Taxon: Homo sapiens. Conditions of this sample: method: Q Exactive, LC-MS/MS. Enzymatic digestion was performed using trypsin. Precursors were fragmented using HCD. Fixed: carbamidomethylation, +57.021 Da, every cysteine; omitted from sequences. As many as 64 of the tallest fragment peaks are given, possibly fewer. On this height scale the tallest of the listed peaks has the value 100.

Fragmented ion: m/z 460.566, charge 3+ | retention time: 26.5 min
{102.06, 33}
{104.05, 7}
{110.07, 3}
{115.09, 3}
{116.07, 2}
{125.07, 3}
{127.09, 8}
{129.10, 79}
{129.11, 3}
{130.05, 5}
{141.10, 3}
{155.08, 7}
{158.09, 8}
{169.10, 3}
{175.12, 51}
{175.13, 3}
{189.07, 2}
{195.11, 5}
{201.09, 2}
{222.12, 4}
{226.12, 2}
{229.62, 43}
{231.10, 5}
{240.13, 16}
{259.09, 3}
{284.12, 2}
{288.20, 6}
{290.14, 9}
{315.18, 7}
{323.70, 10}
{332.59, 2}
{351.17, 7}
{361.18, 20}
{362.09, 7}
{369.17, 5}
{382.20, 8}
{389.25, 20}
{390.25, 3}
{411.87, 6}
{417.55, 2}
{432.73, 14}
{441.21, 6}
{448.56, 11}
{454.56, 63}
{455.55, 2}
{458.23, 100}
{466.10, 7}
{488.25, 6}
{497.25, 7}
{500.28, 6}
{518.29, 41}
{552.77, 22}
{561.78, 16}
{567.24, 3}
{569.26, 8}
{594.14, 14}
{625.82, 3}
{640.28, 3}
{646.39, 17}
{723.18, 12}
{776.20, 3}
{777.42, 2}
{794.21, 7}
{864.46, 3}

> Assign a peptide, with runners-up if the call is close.
EKEESMKETLR [secure]

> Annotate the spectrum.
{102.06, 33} a1
{104.05, 7} imm. M
{110.07, 3} ?
{115.09, 3} ?
{116.07, 2} ?
{125.07, 3} ?
{127.09, 8} ?
{129.10, 79} ?
{129.11, 3} imm. R
{130.05, 5} ?
{141.10, 3} ?
{155.08, 7} ?
{158.09, 8} y1-17
{169.10, 3} ?
{175.12, 51} y1
{175.13, 3} ?
{189.07, 2} ?
{195.11, 5} ?
{201.09, 2} ?
{222.12, 4} ?
{226.12, 2} ?
{229.62, 43} ?
{231.10, 5} internal-ET
{240.13, 16} b2-18
{259.09, 3} internal-EE
{284.12, 2} ?
{288.20, 6} y2
{290.14, 9} ?
{315.18, 7} y5-17^2
{323.70, 10} y5^2
{332.59, 2} ?
{351.17, 7} ?
{361.18, 20} ?
{362.09, 7} ?
{369.17, 5} b3-18
{382.20, 8} ?
{389.25, 20} y3
{390.25, 3} ?
{411.87, 6} ?
{417.55, 2} y10^3
{432.73, 14} y7^2
{441.21, 6} ?
{448.56, 11} ?
{454.56, 63} parent-18^3
{455.55, 2} ?
{458.23, 100} ?
{466.10, 7} ?
{488.25, 6} y8-18^2
{497.25, 7} y8^2
{500.28, 6} y4-18
{518.29, 41} y4
{552.77, 22} y9-18^2
{561.78, 16} y9^2
{567.24, 3} ?
{569.26, 8} ?
{594.14, 14} ?
{625.82, 3} y10^2
{640.28, 3} ?
{646.39, 17} y5
{723.18, 12} ?
{776.20, 3} ?
{777.42, 2} y6
{794.21, 7} ?
{864.46, 3} y7